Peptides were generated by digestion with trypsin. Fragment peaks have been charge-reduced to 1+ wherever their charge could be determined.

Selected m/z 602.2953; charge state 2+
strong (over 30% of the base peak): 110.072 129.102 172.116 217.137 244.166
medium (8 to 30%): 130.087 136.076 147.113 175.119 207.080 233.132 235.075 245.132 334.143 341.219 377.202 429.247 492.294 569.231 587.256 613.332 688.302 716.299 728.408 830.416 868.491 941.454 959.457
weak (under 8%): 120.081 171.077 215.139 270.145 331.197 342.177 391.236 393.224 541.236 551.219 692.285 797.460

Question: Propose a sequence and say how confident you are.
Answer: MIETSNHFPK
Estimated probability: 99%
Lower-ranked matches: none found

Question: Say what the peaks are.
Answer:
- 110.072: imm H
- 120.081: imm F
- 129.102: y1-H2O
- 130.087: y1-NH3
- 147.113: y1
- 217.137: a2
- 244.166: y2
- 245.132: b2
- 391.236: y3
- 830.416: y7
- 941.454: y8-H2O
- 959.457: y8

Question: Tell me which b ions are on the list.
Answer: b2.

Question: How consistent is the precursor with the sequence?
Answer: We calculate m/z 602.2950, so the error is +0.5 ppm.